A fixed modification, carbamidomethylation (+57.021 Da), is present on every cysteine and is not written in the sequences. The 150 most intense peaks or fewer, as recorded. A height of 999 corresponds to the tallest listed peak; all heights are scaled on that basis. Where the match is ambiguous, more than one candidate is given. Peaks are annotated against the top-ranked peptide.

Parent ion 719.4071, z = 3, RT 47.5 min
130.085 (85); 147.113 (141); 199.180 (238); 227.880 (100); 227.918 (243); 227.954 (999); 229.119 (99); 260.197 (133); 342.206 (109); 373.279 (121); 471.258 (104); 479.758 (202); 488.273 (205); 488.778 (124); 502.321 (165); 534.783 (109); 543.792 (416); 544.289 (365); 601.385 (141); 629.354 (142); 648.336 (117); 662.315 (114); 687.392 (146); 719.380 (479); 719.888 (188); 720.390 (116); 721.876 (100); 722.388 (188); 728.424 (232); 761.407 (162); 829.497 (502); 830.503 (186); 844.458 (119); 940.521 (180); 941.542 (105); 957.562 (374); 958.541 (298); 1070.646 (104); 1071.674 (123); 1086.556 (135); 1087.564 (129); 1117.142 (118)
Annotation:
147.113: y1 +K
260.197: y2 +L
373.279: y3 +I
502.321: y4 +E
601.385: y5 +V
829.497: y7 +DI
957.562: y8 +Q
1070.646: y9 +L
629.354: b5
728.424: b6 +V
479.758: b8^2 +TE
1086.556: b9 +Q
543.792: b9^2
721.876: b12^2 +LQD
130.085: y1-NH3
940.521: y8-NH3
534.783: b9-H2O^2
199.180: a2
229.119: internal DI
544.289: b9^2 isotope
830.503: y7 isotope
1087.564: b9 isotope
Best match: LLQHHVTEQLQDIVEILK
Chance of being right: 99%
Not ruled out: none in contention
Mods: none; Matched intensity: 51%; Bond coverage: 12 of 17; Protein: Protein phosphatase 1H isoform X1 (Ppm1h, A0AAX6RK57); Protein positions: 203-220; Order not shown by the fragments: L1-H5, T7-E8

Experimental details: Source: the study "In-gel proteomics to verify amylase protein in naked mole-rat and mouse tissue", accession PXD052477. Species listed for the study: Mus musculus and Heterocephalus glaber. Sample details: extract: in-gel tryptic digest. Proteins were subjected to digestion with trypsin. Instrument = Orbitrap Exploris 480; fragmentation = HCD.